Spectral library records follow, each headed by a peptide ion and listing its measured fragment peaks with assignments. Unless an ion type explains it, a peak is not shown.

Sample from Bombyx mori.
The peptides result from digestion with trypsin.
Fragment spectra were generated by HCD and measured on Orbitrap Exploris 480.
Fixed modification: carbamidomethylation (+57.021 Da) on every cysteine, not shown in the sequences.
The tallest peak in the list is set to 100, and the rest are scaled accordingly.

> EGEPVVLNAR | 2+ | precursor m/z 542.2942
159.077	5	a2
169.061	21	b2-H2O
175.118	17	y1
187.072	20	b2
246.156	6	y2
296.197	11	internal PVV
298.103	7	b3-H2O
316.112	5	b3
360.200	15	y3
384.742	40	y7²⁺
395.155	9	b4-H2O
473.285	46	y4
494.228	5	b5-H2O
572.353	98	y5
671.421	41	y6
751.451	4	y7-NH3
768.475	100	y7
Estimated confidence: near certain

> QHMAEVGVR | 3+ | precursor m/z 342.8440
110.072	100	H immonium
112.087	7	R-NH3 immonium
129.103	37	internal VG-CO
157.096	8	internal VG
158.093	14	y1-NH3
175.119	60	y1
248.115	15	b2-H2O
249.098	45	b2-NH3
266.125	18	b2
269.109	2	internal HM
274.188	9	y2
314.184	7	y3-NH3
331.210	96	y3
379.156	6	b3-H2O
380.139	22	b3-NH3
397.166	16	b3
413.253	2	y4-NH3
430.278	30	y4
450.193	9	b4-H2O
451.177	19	b4-NH3
468.204	8	b4
541.316	7	y5-H2O
559.321	4	y5
579.233	9	b5-H2O
580.224	9	b5-NH3
597.248	8	b5
630.355	4	y6
761.397	2	y7
Estimated confidence: near certain

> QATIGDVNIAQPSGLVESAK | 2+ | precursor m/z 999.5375
172.108	9	a2
182.093	6	b2-H2O
183.077	7	b2-NH3
200.104	31	b2
283.141	31	b3-H2O
284.126	6	b3-NH3
286.141	10	internal IGD
287.174	11	y3-H2O
301.152	24	b3
305.183	13	y3
327.206	5	internal VNI
355.199	10	internal PSGL
387.188	8	internal TIGD
396.226	10	b4-H2O
397.211	17	b4-NH3
416.216	5	y4-H2O
533.295	14	y5
568.272	12	b6-H2O
569.263	18	b6-NH3
583.311	9	internal PSGLVE
586.289	5	b6
667.346	7	b7-H2O
703.403	9	y7
781.391	7	b8-H2O
869.480	12	y9-H2O
887.486	97	y9
888.489	100	y9 13C
894.469	5	b9-H2O
895.461	15	b9-NH3
1015.548	11	y10
1016.548	14	y10 13C
1086.581	38	y11
1087.584	50	y11 13C
1094.562	6	b11-NH3
1199.669	8	y12
1313.709	16	y13
1412.780	5	y14
1584.835	7	y16
Estimated confidence: very likely